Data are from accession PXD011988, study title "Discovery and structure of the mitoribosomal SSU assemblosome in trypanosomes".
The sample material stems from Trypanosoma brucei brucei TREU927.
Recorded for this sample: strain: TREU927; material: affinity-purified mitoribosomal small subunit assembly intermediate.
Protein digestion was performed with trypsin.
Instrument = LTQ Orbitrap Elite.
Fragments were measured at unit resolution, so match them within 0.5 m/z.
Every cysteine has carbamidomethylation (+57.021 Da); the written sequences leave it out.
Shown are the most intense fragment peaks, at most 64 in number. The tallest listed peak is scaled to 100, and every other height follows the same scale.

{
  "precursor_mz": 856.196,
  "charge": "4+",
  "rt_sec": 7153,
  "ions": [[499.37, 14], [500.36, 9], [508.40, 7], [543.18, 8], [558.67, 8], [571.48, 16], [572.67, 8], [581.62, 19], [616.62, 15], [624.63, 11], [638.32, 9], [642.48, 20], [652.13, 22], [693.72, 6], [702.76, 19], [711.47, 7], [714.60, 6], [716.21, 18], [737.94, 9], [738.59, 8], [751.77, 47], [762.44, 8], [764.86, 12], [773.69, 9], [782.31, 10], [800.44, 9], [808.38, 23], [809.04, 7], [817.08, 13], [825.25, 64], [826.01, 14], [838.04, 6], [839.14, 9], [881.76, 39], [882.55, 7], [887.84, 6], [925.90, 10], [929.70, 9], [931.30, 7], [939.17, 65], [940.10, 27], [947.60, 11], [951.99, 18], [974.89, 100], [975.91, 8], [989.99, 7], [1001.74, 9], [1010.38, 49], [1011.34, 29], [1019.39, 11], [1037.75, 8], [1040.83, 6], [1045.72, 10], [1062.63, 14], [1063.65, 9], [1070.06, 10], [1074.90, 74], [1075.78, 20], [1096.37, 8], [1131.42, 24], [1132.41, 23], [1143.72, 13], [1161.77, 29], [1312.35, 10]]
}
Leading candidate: QALTEVSAFDVLEAADLFAQAFSNALKPAVER
Confidence: 0.98
Competing matches: none close
Modified residues: none; Formula: C154H241N39O49; Cleavages seen: 17 of 31; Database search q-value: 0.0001; Measured neutral mass: 3420.755 Da
Marked peaks: [(571.48, "y5"), (499.37, "y9++"), (616.62, "y11++ +FS"), (652.13, "y12++ +A"), (716.21, "y13++ +Q"), (751.77, "y14++ +A"), (825.25, "y15++ +F"), (881.76, "y16++ +L"), (939.17, "y17++ +D"), (974.89, "y18++ +A"), (1010.38, "y19++ +A"), (1074.90, "y20++ +E"), (1131.42, "y21++ +L"), (642.48, "b6"), (800.44, "b8 +SA"), (947.60, "b9 +F"), (1062.63, "b10 +D"), (1161.77, "b11 +V"), (887.84, "b17++"), (1096.37, "b21++"), (711.47, "b7-H2O"), (1143.72, "b11-H2O"), (543.18, "y10++ or b5"), (1063.65, "b10 isotope")]